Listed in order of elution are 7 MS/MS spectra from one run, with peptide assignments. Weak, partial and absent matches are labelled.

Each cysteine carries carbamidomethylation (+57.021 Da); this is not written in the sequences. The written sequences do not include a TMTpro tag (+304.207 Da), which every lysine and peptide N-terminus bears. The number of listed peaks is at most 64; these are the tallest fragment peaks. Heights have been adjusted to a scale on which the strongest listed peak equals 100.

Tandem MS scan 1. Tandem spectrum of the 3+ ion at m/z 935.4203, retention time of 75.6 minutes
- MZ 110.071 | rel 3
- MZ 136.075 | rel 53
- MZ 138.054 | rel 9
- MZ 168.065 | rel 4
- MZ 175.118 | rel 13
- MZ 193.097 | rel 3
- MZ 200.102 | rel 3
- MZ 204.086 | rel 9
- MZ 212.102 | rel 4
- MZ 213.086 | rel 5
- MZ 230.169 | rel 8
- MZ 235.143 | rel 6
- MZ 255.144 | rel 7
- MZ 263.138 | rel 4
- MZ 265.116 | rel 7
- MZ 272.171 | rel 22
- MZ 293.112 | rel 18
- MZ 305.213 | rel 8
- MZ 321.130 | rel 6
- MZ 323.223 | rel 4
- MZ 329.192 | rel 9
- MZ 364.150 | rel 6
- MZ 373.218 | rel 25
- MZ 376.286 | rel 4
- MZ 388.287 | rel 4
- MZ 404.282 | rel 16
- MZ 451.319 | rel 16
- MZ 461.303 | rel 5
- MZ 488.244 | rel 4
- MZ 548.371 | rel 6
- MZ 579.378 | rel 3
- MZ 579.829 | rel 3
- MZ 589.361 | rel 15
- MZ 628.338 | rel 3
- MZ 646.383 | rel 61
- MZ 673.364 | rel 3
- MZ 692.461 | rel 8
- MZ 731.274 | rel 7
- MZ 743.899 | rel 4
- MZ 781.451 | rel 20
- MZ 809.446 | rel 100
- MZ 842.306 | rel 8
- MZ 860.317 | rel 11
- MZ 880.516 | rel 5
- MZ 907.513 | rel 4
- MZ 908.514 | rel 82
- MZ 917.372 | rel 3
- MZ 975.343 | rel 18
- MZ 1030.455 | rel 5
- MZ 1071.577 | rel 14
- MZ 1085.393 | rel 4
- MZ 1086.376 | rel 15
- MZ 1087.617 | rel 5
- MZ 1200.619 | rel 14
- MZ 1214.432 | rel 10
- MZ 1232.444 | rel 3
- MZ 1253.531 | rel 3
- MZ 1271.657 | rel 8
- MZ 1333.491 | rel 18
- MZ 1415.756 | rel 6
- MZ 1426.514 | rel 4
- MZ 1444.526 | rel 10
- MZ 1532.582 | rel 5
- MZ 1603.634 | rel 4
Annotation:
136.075  immonium Y
175.118  y1
200.102  AQ internal
235.143  YV-CO internal
255.144  y2-NH3
263.138  YV internal
265.116  YE-CO internal
272.171  y2
293.112  YE internal
305.213  whole tag
364.150  YEA internal
373.218  y3
376.286  a1
404.282  b1
461.303  b2
488.244  y4
589.361  b3
646.383  b4
731.274  y5
781.451  a5
809.446  b5
842.306  y6-H2O
860.317  y6
880.516  a6
908.514  b6
975.343  y7
1071.577  b7
1085.393  y8-H2O
1086.376  y8-NH3
1200.619  b8
1214.432  y9-H2O
1232.444  y9
1271.657  b9
1333.491  y10
1444.526  y11-NH3
1532.582  y12
1603.634  y13
Matches:
- VGQGYVYEAAQTEQDEY(ph)DTPR via the M+1 peak (confidence 0.99)
PTMs: phosphorylation on Y17 | Molecular formula: C112[13C]7H177N28[15N]2O46P | Organism: Mus musculus | Measured neutral mass: 2803.239 Da (M+1 peak) | Residues whose order the peaks leave open: A10-Q11, E13-Q14

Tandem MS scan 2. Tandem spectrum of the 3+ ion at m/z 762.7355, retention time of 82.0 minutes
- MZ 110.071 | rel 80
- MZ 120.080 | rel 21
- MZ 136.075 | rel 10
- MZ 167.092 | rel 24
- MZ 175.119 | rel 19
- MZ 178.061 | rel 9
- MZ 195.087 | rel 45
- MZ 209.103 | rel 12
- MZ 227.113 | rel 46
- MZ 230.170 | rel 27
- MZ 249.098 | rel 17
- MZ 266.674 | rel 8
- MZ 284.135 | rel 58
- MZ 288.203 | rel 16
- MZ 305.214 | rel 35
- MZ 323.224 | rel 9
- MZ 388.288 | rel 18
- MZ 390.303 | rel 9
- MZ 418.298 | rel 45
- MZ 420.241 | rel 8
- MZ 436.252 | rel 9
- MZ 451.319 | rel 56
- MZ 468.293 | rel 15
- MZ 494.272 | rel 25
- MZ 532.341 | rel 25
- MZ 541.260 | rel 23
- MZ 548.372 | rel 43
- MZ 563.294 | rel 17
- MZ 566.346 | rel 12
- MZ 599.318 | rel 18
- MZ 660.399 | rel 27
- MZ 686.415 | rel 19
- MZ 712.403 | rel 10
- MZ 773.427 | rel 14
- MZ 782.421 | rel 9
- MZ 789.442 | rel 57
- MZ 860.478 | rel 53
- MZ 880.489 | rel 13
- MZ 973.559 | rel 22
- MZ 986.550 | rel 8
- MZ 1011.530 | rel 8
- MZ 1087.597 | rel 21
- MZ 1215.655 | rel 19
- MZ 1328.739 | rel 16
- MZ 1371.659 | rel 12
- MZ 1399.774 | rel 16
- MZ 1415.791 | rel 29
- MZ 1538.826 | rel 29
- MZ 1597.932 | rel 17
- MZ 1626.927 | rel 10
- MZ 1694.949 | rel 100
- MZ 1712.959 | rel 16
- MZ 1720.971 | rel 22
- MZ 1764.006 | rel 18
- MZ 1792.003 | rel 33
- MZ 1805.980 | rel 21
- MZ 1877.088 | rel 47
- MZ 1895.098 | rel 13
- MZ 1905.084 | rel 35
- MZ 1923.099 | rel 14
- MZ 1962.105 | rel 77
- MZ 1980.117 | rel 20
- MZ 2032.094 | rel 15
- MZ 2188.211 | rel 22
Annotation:
110.071  immonium H
167.092  GH-CO internal
195.087  GH internal
209.103  y2-H2O
227.113  y2
284.135  y3
305.214  whole tag
390.303  a1
418.298  b1
494.272  y5
532.341  b2
563.294  y6-H3PO4
660.399  b3
773.427  y8-H3PO4
789.442  b4
860.478  b5
973.559  b6
986.550  y10-H3PO4
1087.597  y11-H3PO4
1215.655  y12-H3PO4
1328.739  y13-H3PO4
1399.774  y14-H3PO4
1415.791  b10
1694.949  b13-H3PO4
1792.003  b14-H3PO4
1905.084  b15-H3PO4
1962.105  b16-H3PO4
Matches:
- LNQEALQTGRPLS(ph)PIGHA (confidence 0.99)
PTMs: phosphorylation on S13 | Molecular formula: C90[13C]7H162N27[15N]2O32P | Error: -0.3 ppm | Organism: Mus musculus | Measured neutral mass: 2285.185 Da | Residues whose order the peaks leave open: Q7-R10, P11-S13, P14-I15, H17-A18

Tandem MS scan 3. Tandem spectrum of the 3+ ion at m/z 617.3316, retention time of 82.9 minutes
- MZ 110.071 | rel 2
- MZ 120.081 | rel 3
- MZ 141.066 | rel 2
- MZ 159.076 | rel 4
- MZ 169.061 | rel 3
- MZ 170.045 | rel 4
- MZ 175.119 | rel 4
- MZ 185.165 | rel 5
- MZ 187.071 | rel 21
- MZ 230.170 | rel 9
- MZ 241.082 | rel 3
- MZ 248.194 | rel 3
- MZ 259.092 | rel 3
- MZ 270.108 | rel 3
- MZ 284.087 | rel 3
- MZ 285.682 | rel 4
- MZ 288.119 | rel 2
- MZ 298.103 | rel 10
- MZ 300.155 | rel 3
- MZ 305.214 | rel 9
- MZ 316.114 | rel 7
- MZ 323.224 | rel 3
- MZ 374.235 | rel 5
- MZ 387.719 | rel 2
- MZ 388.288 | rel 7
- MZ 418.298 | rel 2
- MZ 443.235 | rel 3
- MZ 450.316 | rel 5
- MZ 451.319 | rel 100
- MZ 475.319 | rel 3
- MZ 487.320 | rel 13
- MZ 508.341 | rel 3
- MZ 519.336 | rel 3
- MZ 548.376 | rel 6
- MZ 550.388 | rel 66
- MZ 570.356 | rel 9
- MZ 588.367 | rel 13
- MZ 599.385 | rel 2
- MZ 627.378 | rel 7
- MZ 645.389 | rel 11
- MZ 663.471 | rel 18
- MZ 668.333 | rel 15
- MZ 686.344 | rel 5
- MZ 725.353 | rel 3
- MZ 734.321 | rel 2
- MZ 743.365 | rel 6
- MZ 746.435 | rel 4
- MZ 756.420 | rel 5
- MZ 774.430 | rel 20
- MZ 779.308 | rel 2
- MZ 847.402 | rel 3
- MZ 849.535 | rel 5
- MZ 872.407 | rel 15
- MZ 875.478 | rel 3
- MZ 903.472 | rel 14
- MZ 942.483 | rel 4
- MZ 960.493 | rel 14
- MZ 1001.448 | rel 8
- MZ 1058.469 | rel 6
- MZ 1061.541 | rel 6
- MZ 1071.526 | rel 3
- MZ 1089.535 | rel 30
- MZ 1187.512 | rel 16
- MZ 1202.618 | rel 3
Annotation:
141.066  TG-H2O internal
159.076  TG internal
169.061  GE-H2O internal
187.071  GE internal
241.082  EE-H2O internal
259.092  EE internal
270.108  TGE-H2O internal
288.119  TGE internal
298.103  GEE-H2O internal
300.155  GEL internal
305.214  whole tag
316.114  GEE internal
451.319  y1
487.320  b2-H3PO4
550.388  y2
588.367  b3-H3PO4
645.389  b4-H3PO4
663.471  y3
668.333  b3-H2O
686.344  b3
725.353  b4-H2O
743.365  b4
774.430  b5-H3PO4
849.535  y5
872.407  b5
903.472  b6-H3PO4
960.493  b7-H3PO4
1001.448  b6
1058.469  b7
1089.535  b8-H3PO4
1187.512  b8
1202.618  b9-H3PO4
Matches:
- S(ph)LTGEEGELVK (confidence 0.99)
PTMs: phosphorylation on S1 | Molecular formula: C65[13C]14H135N14[15N]4O29P | Error: -0.1 ppm | Organism: Mus musculus | Measured neutral mass: 1848.973 Da | Residues whose order the peaks leave open: S1-T3

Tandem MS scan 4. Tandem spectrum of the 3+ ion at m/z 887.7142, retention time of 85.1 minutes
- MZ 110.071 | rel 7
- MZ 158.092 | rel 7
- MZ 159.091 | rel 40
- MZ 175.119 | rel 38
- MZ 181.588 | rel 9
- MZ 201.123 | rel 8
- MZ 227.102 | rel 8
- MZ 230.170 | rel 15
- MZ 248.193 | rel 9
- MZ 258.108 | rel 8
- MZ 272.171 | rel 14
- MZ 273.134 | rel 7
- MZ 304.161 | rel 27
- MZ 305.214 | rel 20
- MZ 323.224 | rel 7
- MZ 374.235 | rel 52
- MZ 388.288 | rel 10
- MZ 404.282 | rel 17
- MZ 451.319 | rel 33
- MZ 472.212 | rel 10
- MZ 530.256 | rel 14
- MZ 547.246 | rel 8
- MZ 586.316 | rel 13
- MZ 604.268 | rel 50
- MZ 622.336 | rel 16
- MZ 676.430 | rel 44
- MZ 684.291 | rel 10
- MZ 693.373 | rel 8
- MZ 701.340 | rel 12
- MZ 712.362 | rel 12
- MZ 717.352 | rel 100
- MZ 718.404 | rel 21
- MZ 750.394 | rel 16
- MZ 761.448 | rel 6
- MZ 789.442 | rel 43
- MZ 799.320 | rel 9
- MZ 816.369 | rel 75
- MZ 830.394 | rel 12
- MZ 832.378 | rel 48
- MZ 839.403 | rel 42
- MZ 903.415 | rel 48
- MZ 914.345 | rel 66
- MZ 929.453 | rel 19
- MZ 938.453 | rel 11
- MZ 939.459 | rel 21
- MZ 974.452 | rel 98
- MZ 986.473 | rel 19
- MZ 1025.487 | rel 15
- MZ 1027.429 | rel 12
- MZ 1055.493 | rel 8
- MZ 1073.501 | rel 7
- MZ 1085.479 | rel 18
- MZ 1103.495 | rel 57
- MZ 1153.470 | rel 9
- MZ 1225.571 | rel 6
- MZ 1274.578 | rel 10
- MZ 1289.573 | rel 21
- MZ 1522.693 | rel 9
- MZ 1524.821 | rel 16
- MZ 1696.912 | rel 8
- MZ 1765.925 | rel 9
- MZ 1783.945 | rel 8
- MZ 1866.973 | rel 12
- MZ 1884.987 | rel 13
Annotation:
158.092  y1-NH3
159.091  immonium W
175.119  y1
258.108  AAD internal
304.161  y2
305.214  whole tag
472.212  b1
547.246  y4
586.316  b3-H3PO4
604.268  y5
684.291  b3
701.340  b4-H3PO4
717.352  y6
799.320  b4
816.369  b5-H3PO4
832.378  y7
903.415  y8
914.345  b5
929.453  b6-H3PO4
974.452  y9
986.473  b7-H3PO4
1027.429  b6
1073.501  b8-H3PO4
1085.479  y10-H2O
1103.495  y10
1153.470  b8-H2O
1274.578  b10-H3PO4
1289.573  y11
Matches:
- S(ph)PDDDLGSSNWEAADLGNEER (confidence 0.99)
PTMs: phosphorylation on S1 | Molecular formula: C100[13C]7H163N28[15N]2O47P | Error: +0.3 ppm | Organism: Mus musculus | Measured neutral mass: 2660.121 Da | Residues whose order the peaks leave open: P2-D3, G7-N10, N18-E19

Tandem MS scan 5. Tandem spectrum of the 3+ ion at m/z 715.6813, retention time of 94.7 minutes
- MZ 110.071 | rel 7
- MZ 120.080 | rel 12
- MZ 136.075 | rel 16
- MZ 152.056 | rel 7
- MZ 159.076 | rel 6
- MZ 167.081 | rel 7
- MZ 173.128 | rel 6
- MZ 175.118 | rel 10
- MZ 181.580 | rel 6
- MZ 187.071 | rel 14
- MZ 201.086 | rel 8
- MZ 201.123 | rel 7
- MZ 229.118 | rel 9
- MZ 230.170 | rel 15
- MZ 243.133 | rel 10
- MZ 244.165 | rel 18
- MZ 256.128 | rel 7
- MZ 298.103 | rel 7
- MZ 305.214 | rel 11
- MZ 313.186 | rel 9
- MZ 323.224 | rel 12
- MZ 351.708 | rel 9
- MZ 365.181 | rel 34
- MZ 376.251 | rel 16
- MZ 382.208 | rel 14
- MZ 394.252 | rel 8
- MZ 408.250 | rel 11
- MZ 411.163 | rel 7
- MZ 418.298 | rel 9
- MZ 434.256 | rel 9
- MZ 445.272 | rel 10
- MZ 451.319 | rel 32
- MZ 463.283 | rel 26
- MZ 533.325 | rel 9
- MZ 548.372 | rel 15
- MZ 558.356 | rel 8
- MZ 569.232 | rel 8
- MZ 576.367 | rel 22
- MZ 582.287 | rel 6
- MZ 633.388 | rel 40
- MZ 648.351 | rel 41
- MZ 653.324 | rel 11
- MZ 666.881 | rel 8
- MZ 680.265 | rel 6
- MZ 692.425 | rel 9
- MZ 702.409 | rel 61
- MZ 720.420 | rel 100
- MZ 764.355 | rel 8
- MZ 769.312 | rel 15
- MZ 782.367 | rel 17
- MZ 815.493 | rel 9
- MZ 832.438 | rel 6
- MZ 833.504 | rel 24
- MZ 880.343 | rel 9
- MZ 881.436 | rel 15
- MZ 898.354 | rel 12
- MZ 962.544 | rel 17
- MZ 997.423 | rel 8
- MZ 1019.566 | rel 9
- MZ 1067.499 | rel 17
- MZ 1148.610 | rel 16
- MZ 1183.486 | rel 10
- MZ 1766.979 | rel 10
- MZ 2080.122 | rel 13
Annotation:
110.071  immonium H
175.118  y1
305.214  whole tag
633.388  b3
692.425  a4
702.409  b4-H2O
720.420  b4
815.493  b5-H2O
833.504  b5
962.544  b6
Matches:
- SLQSLEAS(ph)LHAMESTR via the M+1 peak (confidence 0.25)
- SLQSLEASLHAMES(ph)TR via the M+1 peak (confidence 0.05)
Measured neutral mass: 2144.022 Da (M+1 peak)

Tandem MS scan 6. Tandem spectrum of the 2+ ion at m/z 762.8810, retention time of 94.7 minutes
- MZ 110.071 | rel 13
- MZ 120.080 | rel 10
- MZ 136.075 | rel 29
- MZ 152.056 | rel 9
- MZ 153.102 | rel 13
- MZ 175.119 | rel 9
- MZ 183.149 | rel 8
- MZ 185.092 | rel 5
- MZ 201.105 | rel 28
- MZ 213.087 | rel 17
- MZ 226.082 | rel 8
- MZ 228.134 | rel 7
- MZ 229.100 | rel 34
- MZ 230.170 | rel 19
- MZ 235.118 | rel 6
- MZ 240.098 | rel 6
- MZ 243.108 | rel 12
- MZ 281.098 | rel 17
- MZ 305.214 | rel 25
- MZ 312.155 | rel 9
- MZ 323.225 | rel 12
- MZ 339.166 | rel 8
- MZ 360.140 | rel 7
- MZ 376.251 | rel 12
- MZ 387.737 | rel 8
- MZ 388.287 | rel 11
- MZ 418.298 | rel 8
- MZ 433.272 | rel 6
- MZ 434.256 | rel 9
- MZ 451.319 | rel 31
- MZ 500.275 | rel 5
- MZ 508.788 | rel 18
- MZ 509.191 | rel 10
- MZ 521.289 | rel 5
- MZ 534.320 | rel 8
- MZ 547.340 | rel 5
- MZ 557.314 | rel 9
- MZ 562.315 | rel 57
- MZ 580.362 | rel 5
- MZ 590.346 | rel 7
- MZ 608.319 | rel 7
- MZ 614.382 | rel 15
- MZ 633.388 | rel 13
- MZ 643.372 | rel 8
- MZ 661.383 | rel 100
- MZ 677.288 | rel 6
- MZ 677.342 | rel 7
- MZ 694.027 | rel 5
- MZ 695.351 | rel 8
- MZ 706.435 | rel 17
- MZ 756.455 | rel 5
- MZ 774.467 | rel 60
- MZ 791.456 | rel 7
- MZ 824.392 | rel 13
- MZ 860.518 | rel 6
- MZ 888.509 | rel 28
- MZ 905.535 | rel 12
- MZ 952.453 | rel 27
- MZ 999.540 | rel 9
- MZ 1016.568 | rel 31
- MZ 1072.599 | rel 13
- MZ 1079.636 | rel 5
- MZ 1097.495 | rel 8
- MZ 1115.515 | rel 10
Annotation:
281.098  y2
305.214  whole tag
360.140  PMM internal
376.251  b1
433.272  b2
509.191  y4
534.320  a3
562.315  b3
633.388  a4
643.372  b4-H2O
661.383  b4
756.455  b5-H2O
774.467  b5
860.518  a6
888.509  b6
999.540  b7-NH3
1016.568  b7
Matches:
- AGEVINQPMMM (confidence 0.99)
PTMs: only the fixed ones | Molecular formula: C58[13C]7H110N14[15N]2O19S3 | Error: +0.2 ppm | Organism: Mus musculus | Measured neutral mass: 1523.747 Da | Residues whose order the peaks leave open: P8-M9

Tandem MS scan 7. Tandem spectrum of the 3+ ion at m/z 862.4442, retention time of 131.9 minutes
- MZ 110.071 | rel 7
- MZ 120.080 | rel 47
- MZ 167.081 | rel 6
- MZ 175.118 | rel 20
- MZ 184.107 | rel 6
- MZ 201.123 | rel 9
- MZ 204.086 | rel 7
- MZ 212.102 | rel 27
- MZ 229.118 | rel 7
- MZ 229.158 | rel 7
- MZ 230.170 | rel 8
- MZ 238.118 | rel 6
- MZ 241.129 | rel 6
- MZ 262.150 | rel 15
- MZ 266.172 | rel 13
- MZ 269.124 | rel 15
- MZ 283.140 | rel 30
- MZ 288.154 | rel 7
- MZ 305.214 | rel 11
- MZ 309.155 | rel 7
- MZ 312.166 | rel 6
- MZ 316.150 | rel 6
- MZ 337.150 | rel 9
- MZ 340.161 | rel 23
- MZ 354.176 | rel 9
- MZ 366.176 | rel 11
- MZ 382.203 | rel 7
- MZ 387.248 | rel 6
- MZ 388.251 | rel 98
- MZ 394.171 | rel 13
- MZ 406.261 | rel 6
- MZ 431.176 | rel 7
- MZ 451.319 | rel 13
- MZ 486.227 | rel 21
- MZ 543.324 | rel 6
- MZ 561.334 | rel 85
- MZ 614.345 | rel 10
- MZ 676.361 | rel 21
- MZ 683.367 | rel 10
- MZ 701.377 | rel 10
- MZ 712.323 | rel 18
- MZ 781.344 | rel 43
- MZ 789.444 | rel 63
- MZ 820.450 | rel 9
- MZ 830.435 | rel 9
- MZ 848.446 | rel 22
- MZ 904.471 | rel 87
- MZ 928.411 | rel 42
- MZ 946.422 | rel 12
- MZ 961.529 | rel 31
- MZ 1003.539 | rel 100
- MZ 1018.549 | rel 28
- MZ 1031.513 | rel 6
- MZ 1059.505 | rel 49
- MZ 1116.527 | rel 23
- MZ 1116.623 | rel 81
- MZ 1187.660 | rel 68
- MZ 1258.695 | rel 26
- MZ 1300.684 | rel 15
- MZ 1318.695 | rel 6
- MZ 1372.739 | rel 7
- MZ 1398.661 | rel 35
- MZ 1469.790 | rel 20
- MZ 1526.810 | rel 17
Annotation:
120.080  immonium F
175.118  y1
184.107  PN-CO internal
201.123  SL internal
212.102  PN internal
229.118  DL internal
262.150  y2
269.124  GPN internal
283.140  PNA internal
305.214  whole tag
316.150  LDS internal
340.161  GPNA internal
354.176  PNAA internal
431.176  DLDS internal
486.227  b1
543.324  y5-H2O
561.334  y5
614.345  b3-H3PO4
676.361  y6
701.377  b4-H3PO4
712.323  b3
781.344  b4-H2O
789.444  y7
820.450  y16^2
848.446  b5-H3PO4
904.471  y8
928.411  b5-H2O
946.422  b5
961.529  b6-H3PO4
1003.539  y9
1018.549  b7-H3PO4
1031.513  a6
1059.505  b6
1116.527  b7
1116.623  y10
1187.660  y11
1258.695  y12
1300.684  b10-H3PO4
1372.739  y13
1398.661  b10
1469.790  y14
1526.810  y15
Matches:
- T(ph)PESFLGPNAALVDLDSLVSR (confidence 0.99)
PTMs: phosphorylation on T1 | Molecular formula: C105[13C]7H183N26[15N]2O39P | Error: -0.1 ppm | Organism: Mus musculus | Measured neutral mass: 2584.311 Da | Residues whose order the peaks leave open: P2-E3, S4-F5, S17-V19

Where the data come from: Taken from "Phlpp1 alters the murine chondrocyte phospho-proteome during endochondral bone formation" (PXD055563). Taxonomy: Mus musculus. The sample: material: chondrocytes; extract: phosphopeptide enriched (Fe-NTA); fraction: 11. The protease used was trypsin. Spectrometer: Orbitrap Fusion Lumos.